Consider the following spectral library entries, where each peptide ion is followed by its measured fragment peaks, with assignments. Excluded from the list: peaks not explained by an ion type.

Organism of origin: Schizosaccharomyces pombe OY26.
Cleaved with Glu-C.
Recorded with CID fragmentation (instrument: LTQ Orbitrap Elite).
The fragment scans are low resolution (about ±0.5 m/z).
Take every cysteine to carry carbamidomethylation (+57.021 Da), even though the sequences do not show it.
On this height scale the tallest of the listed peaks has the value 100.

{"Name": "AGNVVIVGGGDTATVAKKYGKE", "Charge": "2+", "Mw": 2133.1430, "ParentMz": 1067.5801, "Mz": [314.24, 413.31, 424.22, 441.21, 496.40, 537.45, 554.47, 624.41, 636.43, 741.49, 752.45, 823.67, 847.58, 897.06, 922.89, 994.39, 1023.58, 1178.96, 1195.69, 1196.75, 1294.94, 1311.78, 1367.93, 1424.98, 1425.97, 1463.96, 1481.87, 1482.85, 1580.96, 1582.00, 1639.06, 1694.09, 1695.19, 1793.18, 1794.16], "abundance": [7, 10, 14, 14, 25, 12, 8, 14, 13, 6, 30, 25, 9, 6, 8, 33, 14, 6, 39, 21, 11, 7, 14, 31, 22, 14, 100, 55, 68, 36, 14, 32, 22, 9, 7], "ann": ["a4", "a5", "b5-NH3", "b5", "y4", "b6-NH3", "b6", "y5", "b7-NH3", "y15²⁺", "y6", "y7", "y17²⁺", "y18²⁺", "y8", "b21²⁺", "y9 or b12-NH3", "y11-NH3", "y11", "y11+i", "b15-NH3", "b15", "y13", "y14", "y14+i", "y15-H2O", "y15", "y15+i", "y16", "y16+i", "b18", "y17", "y17+i", "y18", "y18+i"]}
Estimated confidence: very high